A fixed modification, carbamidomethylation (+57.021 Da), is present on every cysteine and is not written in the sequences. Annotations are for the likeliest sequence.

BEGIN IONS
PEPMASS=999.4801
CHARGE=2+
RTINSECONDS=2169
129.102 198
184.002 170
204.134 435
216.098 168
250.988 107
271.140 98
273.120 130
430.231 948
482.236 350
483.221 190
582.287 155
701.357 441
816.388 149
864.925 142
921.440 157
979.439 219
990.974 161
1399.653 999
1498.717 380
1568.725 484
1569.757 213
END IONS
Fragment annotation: y2 at 204.13 | y4 at 430.23 | y6 at 701.36 | y7 at 816.39 | y8 at 979.44 | y12 at 1399.65 | y13 at 1498.72 | y14 at 1569.76 | y17++ at 921.44 | b3 at 271.14 | b15 at 1568.73 | b6-H2O at 482.24 | b6-NH3 at 483.22 | b7-NH3 at 582.29 | a2 at 129.10 | precursor-NH3++ at 990.97 | int(NT) at 216.10 | int(NTG) at 273.12
Plausible peptides:
1) GVNTGAVGSYIYDRDPEGK (99%)
PTMs: none
Monoisotopic mass: 1996.9490 Da
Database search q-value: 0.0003
Source protein: Cysteine-rich protein 2 (CRIP2, P52943)
Location: 187-205
Observed mass: 1996.946 Da

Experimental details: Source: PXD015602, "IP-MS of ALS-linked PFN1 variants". organism=Homo sapiens. Sample conditions: extract: immunoprecipitation of PFN1. Digested with trypsin. The peptide ions were fragmented by HCD; the mass spectrometer was Q Exactive.